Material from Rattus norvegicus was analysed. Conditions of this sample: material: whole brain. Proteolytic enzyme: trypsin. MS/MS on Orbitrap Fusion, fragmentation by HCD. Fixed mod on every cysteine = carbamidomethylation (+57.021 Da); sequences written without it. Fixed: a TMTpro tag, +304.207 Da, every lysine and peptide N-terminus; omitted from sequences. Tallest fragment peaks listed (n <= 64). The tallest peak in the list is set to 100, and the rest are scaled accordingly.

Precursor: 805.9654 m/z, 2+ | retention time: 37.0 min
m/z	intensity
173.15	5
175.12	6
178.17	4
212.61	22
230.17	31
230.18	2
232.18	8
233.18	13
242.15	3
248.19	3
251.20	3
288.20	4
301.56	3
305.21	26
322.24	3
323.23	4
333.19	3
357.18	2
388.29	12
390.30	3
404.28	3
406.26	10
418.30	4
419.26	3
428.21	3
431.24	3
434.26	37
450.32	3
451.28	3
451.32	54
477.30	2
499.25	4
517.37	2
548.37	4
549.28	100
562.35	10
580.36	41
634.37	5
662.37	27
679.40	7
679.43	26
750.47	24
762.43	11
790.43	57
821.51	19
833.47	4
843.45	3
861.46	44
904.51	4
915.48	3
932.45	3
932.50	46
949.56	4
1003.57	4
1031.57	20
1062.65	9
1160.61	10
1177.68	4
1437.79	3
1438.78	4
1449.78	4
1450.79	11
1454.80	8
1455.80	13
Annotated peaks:
  242.15 internal LQ
  305.21 intact tag
  357.18 internal DLQ
  406.26 a1
  428.21 internal DLQA
  434.26 b1
  451.32 y1
  549.28 b2
  562.35 y2-H2O
  580.36 y2
  634.37 a3
  662.37 b3
  679.43 y3
  750.47 y4
  762.43 a4
  790.43 b4
  821.51 y5
  833.47 a5
  843.45 b5-H2O
  861.46 b5
  904.51 a6
  915.48 b6-NH3
  932.50 b6
  949.56 y6
  1003.57 a7
  1031.57 b7
  1062.65 y7
  1160.61 b8
  1177.68 y8
Call: EDLQAAVEK (confident, 99%)
PTMs: only the fixed ones; Cleavages seen: 8 of 8; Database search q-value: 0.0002; Protein match: Janus kinase and microtubule interacting protein 1 (Jakmip1, A0A8L2Q2V8); Residues the ladder does not order: none